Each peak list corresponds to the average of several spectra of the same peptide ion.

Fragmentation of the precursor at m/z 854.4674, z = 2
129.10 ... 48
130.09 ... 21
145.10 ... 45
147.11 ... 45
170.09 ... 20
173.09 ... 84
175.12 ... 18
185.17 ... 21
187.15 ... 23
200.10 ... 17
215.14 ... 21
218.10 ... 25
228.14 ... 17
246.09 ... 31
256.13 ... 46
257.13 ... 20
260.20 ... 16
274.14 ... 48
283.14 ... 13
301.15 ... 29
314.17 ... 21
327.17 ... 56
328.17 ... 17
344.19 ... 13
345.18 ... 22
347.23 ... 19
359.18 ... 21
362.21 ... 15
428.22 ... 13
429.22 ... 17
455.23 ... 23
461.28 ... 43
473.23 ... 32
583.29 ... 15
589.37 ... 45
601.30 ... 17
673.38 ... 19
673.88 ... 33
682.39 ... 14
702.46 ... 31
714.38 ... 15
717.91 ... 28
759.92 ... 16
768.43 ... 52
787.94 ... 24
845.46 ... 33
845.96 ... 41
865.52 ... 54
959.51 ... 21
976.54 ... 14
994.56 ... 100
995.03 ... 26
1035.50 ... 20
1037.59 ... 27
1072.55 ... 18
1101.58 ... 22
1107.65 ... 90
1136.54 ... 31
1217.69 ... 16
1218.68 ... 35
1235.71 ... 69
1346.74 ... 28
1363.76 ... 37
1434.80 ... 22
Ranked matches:
1) TATAQQLEYLKNSIK, 99%
Mods: none | Chemical formula: C75H126N20O25 | Monoisotopic mass: 1706.9203 Da | Share of listed intensity explained: 73% | Bonds covered: 13 of 14 | Protein: Adenine phosphoribosyltransferase (apt, P69503) | Protein positions: 2-16
Fragment annotation: 994.56 y8, 1107.65 y9, 173.09 b2, 1235.71 y10, 327.17 b4-18, 865.52 y7, 768.43 y13(2+), 129.10 y1-18, 274.14 b3, 256.13 b3-18, 147.11 y1, 145.10 a2, 589.37 y5, 461.28 y4, 845.96 prec-17(2+), 1363.76 y11, 1218.68 y10-17, 673.88 y11-17(2+), 702.46 y6, 301.15 int. TAQ, 717.91 y12(2+), 1346.74 y11-17, 455.23 b5-18, 345.18 b4, 1434.80 y12, 130.09 y1-17, 257.13 int. QQ, 673.38 y11-18(2+), 347.23 y3, 429.22 int. TAQQ, 328.17 int. AQQ, 200.10 int. AQ, 601.30 b6, 759.92 y13-17(2+), 1217.69 y10-18, 260.20 y2, 583.29 b6-18, 714.38 b7, 682.39 y11(2+), 283.14 int. TAQ-18

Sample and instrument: Origin (species): Escherichia coli. Fragmentation mode: HCD.